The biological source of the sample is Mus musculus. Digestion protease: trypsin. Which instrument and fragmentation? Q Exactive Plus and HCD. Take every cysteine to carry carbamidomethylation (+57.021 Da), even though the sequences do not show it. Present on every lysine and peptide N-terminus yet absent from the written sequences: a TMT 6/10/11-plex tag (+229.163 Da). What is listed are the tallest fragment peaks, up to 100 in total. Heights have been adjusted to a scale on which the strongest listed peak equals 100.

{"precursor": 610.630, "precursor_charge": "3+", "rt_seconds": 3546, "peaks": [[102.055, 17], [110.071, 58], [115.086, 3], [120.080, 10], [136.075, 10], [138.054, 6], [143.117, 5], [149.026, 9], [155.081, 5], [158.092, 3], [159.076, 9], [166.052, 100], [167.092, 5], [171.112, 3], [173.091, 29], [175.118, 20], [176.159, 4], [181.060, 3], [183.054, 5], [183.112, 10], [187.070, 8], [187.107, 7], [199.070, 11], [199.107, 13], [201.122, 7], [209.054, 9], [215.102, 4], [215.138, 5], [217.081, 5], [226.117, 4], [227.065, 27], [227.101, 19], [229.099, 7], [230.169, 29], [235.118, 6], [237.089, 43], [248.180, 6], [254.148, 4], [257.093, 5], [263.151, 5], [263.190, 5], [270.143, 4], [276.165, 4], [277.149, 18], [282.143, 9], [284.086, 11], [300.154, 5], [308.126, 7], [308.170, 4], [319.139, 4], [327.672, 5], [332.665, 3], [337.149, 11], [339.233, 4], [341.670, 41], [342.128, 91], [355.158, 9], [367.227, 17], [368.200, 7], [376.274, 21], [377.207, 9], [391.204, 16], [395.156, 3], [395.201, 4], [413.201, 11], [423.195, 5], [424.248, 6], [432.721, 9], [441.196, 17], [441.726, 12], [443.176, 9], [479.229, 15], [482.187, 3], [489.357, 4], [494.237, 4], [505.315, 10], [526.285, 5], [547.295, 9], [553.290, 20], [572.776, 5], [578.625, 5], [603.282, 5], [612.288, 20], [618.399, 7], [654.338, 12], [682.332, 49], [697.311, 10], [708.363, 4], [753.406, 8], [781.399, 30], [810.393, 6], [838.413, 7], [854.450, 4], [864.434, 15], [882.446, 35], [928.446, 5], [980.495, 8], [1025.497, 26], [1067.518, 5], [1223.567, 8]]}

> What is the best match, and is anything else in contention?
HGEEVTPEDVLSAAM(+15.99)
Reliability: 0.99

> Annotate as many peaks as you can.
y1	166.052
int. PED	342.128
imm H	110.071
b4	682.332
y2	237.089
b4^2+	341.670
b6	882.446
b5	781.399
y2-64	173.091
whole tag	230.169
b3	553.290
b9^2+	612.288
int. PE	227.101
b3^2+	277.149
int. PEDV	441.196
b1	367.227
imm E	102.055
b5^2+	391.204
b6-18	864.434
int. TP	199.107
a4	654.338
b6^2+	441.726
int. VT-18	183.112
b6-18^2+	432.721
int. SA	159.076
int. TPED	443.176
a5	753.406
int. GE	187.070
b9	1223.567
int. DV-28	187.107
int. VT	201.122
y3	308.126
b2	424.248
b9-18^2+	603.282
int. DV	215.102
a6	854.450
a1	339.233
b4-18^2+	332.665
int. TP-28	171.112
y4	395.156

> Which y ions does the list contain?
y1, y2, y3 and y4.